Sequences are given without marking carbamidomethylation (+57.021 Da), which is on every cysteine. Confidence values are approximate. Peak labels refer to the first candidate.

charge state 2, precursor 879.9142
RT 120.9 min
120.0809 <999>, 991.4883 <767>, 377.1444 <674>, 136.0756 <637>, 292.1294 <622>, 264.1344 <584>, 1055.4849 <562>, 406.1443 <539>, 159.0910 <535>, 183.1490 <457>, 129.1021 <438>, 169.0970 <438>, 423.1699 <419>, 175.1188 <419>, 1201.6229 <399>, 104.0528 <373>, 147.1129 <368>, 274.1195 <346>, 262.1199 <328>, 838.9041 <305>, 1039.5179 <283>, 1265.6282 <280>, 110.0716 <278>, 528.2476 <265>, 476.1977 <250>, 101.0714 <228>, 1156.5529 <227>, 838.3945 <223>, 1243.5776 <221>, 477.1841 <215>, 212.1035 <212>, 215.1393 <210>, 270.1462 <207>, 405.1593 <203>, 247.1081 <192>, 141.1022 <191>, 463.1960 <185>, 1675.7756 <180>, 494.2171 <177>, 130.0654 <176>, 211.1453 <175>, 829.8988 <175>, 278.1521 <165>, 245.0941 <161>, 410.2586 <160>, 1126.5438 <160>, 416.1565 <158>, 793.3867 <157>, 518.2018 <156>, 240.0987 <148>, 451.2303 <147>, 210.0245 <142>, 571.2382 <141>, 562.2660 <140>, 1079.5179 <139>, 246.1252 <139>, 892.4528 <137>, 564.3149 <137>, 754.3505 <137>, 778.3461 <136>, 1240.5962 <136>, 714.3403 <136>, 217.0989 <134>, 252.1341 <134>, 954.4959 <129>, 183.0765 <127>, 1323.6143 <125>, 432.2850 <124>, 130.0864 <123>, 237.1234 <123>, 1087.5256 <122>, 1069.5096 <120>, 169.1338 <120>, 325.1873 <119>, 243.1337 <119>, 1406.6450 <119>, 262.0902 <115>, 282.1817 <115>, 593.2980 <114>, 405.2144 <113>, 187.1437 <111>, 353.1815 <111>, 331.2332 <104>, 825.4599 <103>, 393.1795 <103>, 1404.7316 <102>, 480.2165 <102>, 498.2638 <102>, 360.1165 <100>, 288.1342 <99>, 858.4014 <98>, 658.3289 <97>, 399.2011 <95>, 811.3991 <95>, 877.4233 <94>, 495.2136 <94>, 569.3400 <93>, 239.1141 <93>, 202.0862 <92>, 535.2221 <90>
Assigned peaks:
101.0714	a1
104.0528	immonium M
120.0809	immonium F
129.1021	y1-H2O
130.0864	y1-NH3
136.0756	immonium Y
147.1129	y1
264.1344	a2
274.1195	b2-H2O
278.1521	y2
282.1817	internal APL
292.1294	b2
393.1795	y3
405.1593	b3-H2O
406.1443	b3-NH3
423.1699	b3
476.1977	b4-H2O
477.1841	b4-NH3
528.2476	y9++
562.2660	internal PM[+15.9949]FAV
593.2980	y5
793.3867	y7-H2O
811.3991	y7
991.4883	y9-CH4SO
1055.4849	y9
1201.6229	y11-CH4SO
Sequences that fit:
- QYMAPLPM[+15.9949]FAVTDMK, probability 0.99
Molecular formula: C79H123N17O22S3
Theoretical neutral mass: 1757.8191 Da
Mass error: -3.0 ppm
Share of listed intensity explained: 42%
Cleavages seen: 8 of 14
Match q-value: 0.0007
Observed mass: 1757.814 Da
Order not fixed by the main ion series: Q1-Y2, A4-L6, P7-M8, F9-A10, V11-T12

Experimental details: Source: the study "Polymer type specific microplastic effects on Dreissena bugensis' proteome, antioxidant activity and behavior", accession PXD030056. The sample was obtained from Dreissena rostriformis bugensis. The sample: material: digestive gland. Protease for the digest: trypsin. Source instrument: Q Exactive HF-X.